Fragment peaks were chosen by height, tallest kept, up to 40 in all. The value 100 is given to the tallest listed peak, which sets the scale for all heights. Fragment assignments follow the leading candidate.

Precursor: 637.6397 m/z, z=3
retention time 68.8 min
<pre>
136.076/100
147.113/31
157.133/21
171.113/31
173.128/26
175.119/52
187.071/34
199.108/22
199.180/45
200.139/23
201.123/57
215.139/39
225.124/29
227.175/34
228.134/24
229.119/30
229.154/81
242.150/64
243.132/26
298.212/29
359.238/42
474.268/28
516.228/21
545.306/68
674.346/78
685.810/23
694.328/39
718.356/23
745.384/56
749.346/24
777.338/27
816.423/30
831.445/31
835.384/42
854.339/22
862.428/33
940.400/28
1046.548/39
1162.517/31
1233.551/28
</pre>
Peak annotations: y1 175.12, y3 359.24, y4 474.27, y5 545.31, y6 674.35, y7 745.38, y8 816.42, y11 1162.52, y12 1233.55, y13(2+) 685.81, y16(2+) 835.38, b2 242.15, b2-17 225.12
Proposed sequence: LQDALHAAC[+57.0215]DAAEADALR
Estimated probability: 99%
Modified residues: carbamidomethylation on C9
Formula: C78H127N25O29S
Calculated mass: 1909.8952 Da
Precursor mass error: +1.1 ppm
Intensity explained: 38%
Backbone bonds with an ion: 11 of 17
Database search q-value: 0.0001
From protein: Ankyrin repeat protein 1 (GL50803_0041212, A0A644EYT1)
Precursor neutral mass: 1909.897 Da

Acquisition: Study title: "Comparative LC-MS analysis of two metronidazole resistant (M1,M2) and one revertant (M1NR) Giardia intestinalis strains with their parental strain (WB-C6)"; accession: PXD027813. The sample analysed here came from Giardia lamblia ATCC 50803. Proteomic comparison of two UV-mutagenesis-derived, in vitro selected metronidazole-resistant Giardia intestinalis lines (M1, M2) and a spontaneous sensitive revertant (M1NR) with their parental line WB-C6, to find changes underlying metronidazole resistance. Four replicates per line were grown without metronidazole; M1 was also grown with 20 µM metronidazole. Conditions of this sample: material: trophozoite cells; medium: TYI-S-33; strain: WB-C6; genotype: parental, metronidazole sensitive. The protein sample was treated with trypsin for digestion. Spectra from Q Exactive Plus, fragmentation method HCD.